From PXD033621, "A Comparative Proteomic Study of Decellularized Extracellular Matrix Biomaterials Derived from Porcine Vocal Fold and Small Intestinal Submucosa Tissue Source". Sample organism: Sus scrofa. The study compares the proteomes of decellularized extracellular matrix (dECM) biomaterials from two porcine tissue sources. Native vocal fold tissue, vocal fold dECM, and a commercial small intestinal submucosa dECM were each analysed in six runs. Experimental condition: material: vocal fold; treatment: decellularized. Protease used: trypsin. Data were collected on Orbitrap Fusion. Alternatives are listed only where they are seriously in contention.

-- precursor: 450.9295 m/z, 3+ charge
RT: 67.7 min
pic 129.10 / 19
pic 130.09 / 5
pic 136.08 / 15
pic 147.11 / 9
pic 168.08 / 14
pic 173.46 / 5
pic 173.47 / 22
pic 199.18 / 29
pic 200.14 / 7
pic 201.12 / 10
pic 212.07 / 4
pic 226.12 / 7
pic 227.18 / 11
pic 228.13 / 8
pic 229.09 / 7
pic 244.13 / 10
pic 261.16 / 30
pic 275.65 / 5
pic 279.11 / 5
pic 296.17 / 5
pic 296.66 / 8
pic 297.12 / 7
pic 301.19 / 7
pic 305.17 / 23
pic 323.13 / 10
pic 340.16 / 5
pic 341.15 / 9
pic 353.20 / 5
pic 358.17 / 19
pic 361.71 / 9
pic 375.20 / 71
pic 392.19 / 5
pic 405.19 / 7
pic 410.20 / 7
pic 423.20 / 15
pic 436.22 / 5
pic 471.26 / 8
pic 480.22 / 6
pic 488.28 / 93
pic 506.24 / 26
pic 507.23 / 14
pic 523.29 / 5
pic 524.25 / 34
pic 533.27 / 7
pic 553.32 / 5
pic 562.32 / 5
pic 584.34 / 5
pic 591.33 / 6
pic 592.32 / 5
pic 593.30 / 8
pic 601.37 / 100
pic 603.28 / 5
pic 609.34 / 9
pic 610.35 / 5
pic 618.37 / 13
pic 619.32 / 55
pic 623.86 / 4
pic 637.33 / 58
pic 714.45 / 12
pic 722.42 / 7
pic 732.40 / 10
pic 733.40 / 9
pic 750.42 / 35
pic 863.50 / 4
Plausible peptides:
* HDVLATLLNNLK - favoured, 75%
* HDVALTLLNNLK - outside chance, 10%
These differ by one swap of neighbours.
Measured neutral mass: 1349.767 Da
Annotation for the leading candidate: 147.11 y1 +K; 488.28 y4 +NNL; 601.37 y5 +L; 301.19 y5(2+); 714.45 y6 +L; 637.33 b6; 750.42 b7 +L; 863.50 b8 +L; 129.10 y1-H2O; 130.09 y1-NH3; 471.26 y4-NH3; 584.34 y5-NH3; 619.32 b6-H2O; 732.40 b7-H2O; 609.34 a6; 722.42 a7; 199.18 internal LL-CO; 200.14 internal LN-CO; 227.18 internal LL; 228.13 internal LN; 229.09 internal NN